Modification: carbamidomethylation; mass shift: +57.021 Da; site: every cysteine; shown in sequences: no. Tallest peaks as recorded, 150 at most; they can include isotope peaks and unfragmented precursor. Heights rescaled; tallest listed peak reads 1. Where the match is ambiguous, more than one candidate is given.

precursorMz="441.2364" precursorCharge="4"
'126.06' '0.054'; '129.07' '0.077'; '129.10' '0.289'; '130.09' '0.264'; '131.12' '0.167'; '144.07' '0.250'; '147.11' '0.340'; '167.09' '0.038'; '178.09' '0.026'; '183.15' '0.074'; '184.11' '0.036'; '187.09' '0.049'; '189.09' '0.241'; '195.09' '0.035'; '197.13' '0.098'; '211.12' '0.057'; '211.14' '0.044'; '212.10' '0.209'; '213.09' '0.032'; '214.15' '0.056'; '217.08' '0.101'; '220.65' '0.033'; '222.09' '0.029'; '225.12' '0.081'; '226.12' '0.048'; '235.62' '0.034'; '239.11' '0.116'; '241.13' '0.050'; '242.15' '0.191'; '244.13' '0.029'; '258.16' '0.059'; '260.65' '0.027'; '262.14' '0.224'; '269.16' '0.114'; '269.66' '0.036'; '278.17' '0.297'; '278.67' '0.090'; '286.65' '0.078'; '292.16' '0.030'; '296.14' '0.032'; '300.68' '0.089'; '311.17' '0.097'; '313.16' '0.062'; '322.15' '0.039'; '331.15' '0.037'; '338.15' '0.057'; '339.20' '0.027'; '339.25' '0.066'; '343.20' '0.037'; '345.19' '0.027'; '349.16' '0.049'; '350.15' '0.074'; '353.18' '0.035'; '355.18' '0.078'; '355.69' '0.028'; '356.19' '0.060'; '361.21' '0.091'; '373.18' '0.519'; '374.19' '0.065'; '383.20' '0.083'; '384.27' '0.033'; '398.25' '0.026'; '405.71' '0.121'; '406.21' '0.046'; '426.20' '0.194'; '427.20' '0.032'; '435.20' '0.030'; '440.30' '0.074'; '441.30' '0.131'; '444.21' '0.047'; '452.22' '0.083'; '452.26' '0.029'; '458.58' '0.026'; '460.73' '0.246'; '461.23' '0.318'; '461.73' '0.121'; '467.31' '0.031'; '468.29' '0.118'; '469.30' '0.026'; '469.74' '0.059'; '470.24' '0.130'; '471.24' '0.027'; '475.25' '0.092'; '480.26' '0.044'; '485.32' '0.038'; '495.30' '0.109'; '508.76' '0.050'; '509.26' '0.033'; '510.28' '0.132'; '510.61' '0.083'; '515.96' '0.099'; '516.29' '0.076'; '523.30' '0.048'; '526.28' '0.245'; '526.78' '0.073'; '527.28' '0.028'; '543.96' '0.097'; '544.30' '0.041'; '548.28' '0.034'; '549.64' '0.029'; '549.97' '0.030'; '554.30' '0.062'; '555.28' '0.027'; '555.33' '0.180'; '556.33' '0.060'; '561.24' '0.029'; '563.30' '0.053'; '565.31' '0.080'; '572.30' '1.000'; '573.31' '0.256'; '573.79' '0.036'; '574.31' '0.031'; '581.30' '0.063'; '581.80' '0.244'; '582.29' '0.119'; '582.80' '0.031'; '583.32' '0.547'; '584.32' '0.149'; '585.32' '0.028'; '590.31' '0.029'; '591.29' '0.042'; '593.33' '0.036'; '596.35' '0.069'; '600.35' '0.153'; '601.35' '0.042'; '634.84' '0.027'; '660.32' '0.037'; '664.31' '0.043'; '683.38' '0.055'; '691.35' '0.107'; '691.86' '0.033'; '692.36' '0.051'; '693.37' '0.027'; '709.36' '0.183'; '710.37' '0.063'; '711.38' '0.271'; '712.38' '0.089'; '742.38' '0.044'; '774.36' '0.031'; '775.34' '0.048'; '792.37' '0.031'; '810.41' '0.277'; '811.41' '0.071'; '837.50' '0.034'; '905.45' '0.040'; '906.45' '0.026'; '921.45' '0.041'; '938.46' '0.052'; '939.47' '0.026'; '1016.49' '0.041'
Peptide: DTRPLQLQTHPNVDK
ID confidence: 99%
Formula: C75H124N24O25; Theoretical neutral mass: 1760.9169 Da; Bond coverage: 14 of 14; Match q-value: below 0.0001; Source protein: Coatomer subunit delta (LOC113505136, A0A7E5WRU4); Position in protein: 315-329; Organism: Trichoplusia ni; Residues the ladder does not order: none
Assignments: 572.30 is y5 | 583.32 is b5 | 373.18 is b3 | 147.11 is y1 | 461.23 is y8-NH3²⁺ | 129.10 is y1-H2O | 810.41 is y7 | 711.38 is b6 | 130.09 is y1-NH3 | 573.31 is y5 M+1 | 460.73 is y8-H2O²⁺ | 526.28 is y9²⁺ | 581.80 is y10-NH3²⁺ | 189.09 is a2 | 262.14 is y2 | 212.10 is int PN | 426.20 is int PNVD | 242.15 is int LQ | 709.36 is y6 | 555.33 is a5 | 584.32 is b5 M+1 | 470.24 is b4 | 461.73 is y8-NH3²⁺ M+1 | 405.71 is y7²⁺ | 582.29 is y10-NH3²⁺ M+1 | 468.29 is int TRPL | 239.11 is int TH | 495.30 is int RPLQ | 691.35 is y6-H2O | 217.08 is b2 | 515.96 is y13³⁺ | 311.17 is int PNV | 475.25 is y4 | 361.21 is y3 | 712.38 is b6 M+1 | 452.22 is b4-H2O | 565.31 is b5-H2O | 286.65 is y5²⁺ | 355.18 is y6²⁺ | 516.29 is y13³⁺ M+1 | 183.15 is int PL-CO | 526.78 is y9²⁺ M+1 | 811.41 is y7 M+1 | 374.19 is b3 M+1 | 581.30 is y10-H2O²⁺ | 710.37 is y6 M+1 | 554.30 is y5-H2O | 556.33 is a5 M+1 | 356.19 is b6²⁺ | 469.74 is y8²⁺ | 258.16 is int TR | 211.12 is int TH-CO | 214.15 is int LQ-CO | 683.38 is a6 | 938.46 is y8 | 692.36 is y6-H2O M+1 | 349.16 is int HPN | 187.09 is b3²⁺ | 406.21 is y7²⁺ M+1 | 211.14 is int PL | 480.26 is int LQTH | 742.38 is b13-NH3²⁺ | 921.45 is y8-NH3 | 343.20 is y3-H2O | 184.11 is int PN-CO | 235.62 is b4²⁺ | 427.20 is int PNVD M+1 | 574.31 is y5 M+2 | 582.80 is y10-NH3²⁺ M+2 | 292.16 is b5²⁺ | 549.97 is y14³⁺ M+1 | 244.13 is y2-H2O | 549.64 is y14³⁺ | 590.31 is y10²⁺ | 355.69 is y6²⁺ M+1 | 527.28 is y9²⁺ M+2 | 585.32 is b5 M+2 | 345.19 is a3 | 555.28 is y5-NH3 | 339.20 is int PLQ | 693.37 is b6-H2O | 471.24 is b4 M+1 | 469.30 is int TRPL M+1 | 178.09 is b3-H2O²⁺

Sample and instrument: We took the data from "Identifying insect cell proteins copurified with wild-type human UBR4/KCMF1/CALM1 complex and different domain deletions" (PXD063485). organism=Trichoplusia ni. The sample: strain: High Five cells; material: purified recombinant human UBR4/KCMF1/CALM1 complex with copurified insect proteins; extract: HisTrap affinity and size-exclusion purification. Digested with trypsin. Setup: Orbitrap Exploris 480, HCD.